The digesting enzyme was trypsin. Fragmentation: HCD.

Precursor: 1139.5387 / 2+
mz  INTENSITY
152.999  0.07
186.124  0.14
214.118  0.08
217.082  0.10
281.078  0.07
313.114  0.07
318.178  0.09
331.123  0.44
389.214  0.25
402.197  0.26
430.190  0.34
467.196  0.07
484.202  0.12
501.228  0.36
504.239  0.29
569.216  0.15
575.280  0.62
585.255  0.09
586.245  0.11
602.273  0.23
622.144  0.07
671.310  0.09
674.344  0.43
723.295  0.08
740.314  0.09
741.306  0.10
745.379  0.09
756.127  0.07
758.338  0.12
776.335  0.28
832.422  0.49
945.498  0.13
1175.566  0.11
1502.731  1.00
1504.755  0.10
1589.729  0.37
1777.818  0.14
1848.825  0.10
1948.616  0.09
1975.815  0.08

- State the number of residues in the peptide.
  23 residues.

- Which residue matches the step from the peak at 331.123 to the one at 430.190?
  The difference is 99.067, which corresponds to valine (V), residue mass 99.068.

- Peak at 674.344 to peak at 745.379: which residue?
  Subtraction gives 71.035, which matches the residue mass of alanine (A) (71.037).

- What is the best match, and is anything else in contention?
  {"TDNVATSSPETTEISAVADANGK": "99%"}

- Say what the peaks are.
  y_2-H2O+ = 186.124, internal NV = 214.118, b_2+ = 217.082, b_3-H2O+ = 313.114, y_3+ = 318.178, b_3+ = 331.123, y_4+ = 389.214, a_4+ = 402.197, b_4+ = 430.190, b_5-NH3+ = 484.202, b_5+ = 501.228, y_5+ = 504.239, y_6+ = 575.280, b_6-NH3+ = 585.255, b_6+ = 602.273, y_7+ = 674.344, y_8+ = 745.379, b_8-H2O+ = 758.338, b_8+ = 776.335, y_9+ = 832.422, y_10+ = 945.498, y_15+ = 1502.731, y_18+ = 1777.818

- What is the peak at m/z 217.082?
  That peak, m/z 217.082, is b_2+: the first 2 residues (TD), charge 1+.